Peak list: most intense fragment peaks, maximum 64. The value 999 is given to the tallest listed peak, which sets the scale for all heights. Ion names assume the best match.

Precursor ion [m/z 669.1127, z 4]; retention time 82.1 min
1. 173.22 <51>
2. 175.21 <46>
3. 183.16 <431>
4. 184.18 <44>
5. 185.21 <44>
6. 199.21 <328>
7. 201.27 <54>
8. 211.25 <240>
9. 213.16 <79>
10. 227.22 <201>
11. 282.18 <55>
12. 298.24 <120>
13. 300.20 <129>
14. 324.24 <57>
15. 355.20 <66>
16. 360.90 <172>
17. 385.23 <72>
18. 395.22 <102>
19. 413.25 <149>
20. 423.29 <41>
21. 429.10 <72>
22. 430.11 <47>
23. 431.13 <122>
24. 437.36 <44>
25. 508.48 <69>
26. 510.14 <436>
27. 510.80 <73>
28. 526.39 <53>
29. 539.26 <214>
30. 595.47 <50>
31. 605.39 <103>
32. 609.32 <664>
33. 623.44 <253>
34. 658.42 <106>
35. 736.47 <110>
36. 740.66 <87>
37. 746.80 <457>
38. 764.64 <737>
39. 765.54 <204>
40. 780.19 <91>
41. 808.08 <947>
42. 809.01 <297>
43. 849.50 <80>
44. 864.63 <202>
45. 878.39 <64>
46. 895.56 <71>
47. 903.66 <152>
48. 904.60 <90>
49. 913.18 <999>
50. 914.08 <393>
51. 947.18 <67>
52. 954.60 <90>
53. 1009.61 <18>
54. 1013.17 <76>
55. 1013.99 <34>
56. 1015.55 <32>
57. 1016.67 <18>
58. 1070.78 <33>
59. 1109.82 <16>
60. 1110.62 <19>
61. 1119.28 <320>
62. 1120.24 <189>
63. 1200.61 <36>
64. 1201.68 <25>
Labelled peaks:
y1 175.21
y7 878.39
y8 1015.55
y8^2 508.48
y10 1200.61
y11^2 658.42
y13^2 764.64
y13^3 510.14
y14^2 808.08
y14^3 539.26
y15^2 864.63
y16^2 913.18
y16^3 609.32
y18^2 1013.17
y19^2 1070.78
y20^2 1119.28
y20^3 746.80
b2 227.22
b3 324.24
b4 437.36
b7 736.47
b8 849.50
a2 199.21
y8 13C 1016.67
y10 13C 1201.68
Possible identities: {"LLPIPDSLPISPDDGQHADIYKLR": "99%"}
PTMs: none | Formula: C121H193N31O37 | Monoisotopic mass: 2672.4174 Da | Mass error: +1.6 ppm | Explained intensity: 59% | Bonds covered: 15 of 23 | Order not shown by the fragments: P12-D13, G15-Q16, A18-L23

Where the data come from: Species: Mus musculus. Brain subcellular fractionation gave CHAPS-solubilised synaptic membranes; co-IP used anti-CTNND2 or IgG cross-linked to protein G magnetic beads; on-bead trypsin/LysC digestion; C18 StageTip desalting; LC-MS/MS on an Orbitrap Fusion. Experimental condition: strain: Swiss; material: brain synaptic membrane fraction; time: postnatal day 15. The protease used was trypsin. For these measurements the instrument was Orbitrap Fusion and fragmentation was done by HCD. Low-resolution MS/MS; allow 0.5 m/z on fragment masses.